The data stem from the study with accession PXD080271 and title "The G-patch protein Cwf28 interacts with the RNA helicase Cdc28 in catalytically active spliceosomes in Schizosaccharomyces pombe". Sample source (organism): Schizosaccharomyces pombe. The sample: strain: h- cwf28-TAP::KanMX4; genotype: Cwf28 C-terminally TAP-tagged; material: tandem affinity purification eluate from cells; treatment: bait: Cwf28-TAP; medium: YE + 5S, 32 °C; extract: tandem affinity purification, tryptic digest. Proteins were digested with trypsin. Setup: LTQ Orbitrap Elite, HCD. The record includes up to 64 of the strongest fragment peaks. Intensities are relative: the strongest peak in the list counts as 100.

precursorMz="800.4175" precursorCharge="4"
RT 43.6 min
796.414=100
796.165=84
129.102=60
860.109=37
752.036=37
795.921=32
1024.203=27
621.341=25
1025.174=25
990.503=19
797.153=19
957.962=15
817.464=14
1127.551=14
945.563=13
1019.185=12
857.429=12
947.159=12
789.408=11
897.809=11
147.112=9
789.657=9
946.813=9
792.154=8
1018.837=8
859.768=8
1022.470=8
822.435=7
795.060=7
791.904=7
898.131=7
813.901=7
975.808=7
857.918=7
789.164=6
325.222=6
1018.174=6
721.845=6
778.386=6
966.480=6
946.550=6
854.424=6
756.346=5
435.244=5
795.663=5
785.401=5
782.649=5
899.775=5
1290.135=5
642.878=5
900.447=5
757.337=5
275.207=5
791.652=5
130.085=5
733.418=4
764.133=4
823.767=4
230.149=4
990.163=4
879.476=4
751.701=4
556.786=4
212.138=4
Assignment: KTMFLPVKPLESNSALNSQ[Deamidated]NEHTEVQKK - 50% or KTMFLPVKPLESNSALN[Deamidated]SQNEHTEVQKK - 30% or KTMFLPVKPLESNSALNSQNEHTEVQ[Deamidated]KK - 10% or KTMFLPVKPLESNSALNSQN[Deamidated]EHTEVQKK - 5%
Same sequence; the site is what is uncertain.
Protein: Pre-mRNA-splicing factor cwf28 (cwf28, O43031)
Residues: 247-274
Species: Schizosaccharomyces pombe
Precursor neutral mass: 3197.641 Da
Marked peaks (top candidate): 129.10 y1-H2O | 130.09 y1-NH3 | 147.11 y1 | 212.14 b2-H2O | 230.15 b2 | 275.21 y2 | 325.22 int. PVK | 435.24 y7++ | 556.79 y9++ | 621.34 b5 | 642.88 b11++ | 721.85 y12++ | 752.04 y20+++ | 778.39 y13++ | 795.92 prec-H2O++++ | 796.17 prec-NH3++++ | 796.41 prec-NH3++++ 13C | 813.90 y14++ | 817.46 b7 | 822.44 b15++ | 857.43 y15++ | 860.11 y23+++ | 897.81 y24+++ | 899.78 b24+++ | 945.56 b8 | 946.81 y25+++ | 957.96 y17++ | 990.50 y26+++ | 1018.17 b27+++ | 1022.47 y18++ | 1024.20 y27+++ | 1127.55 y20++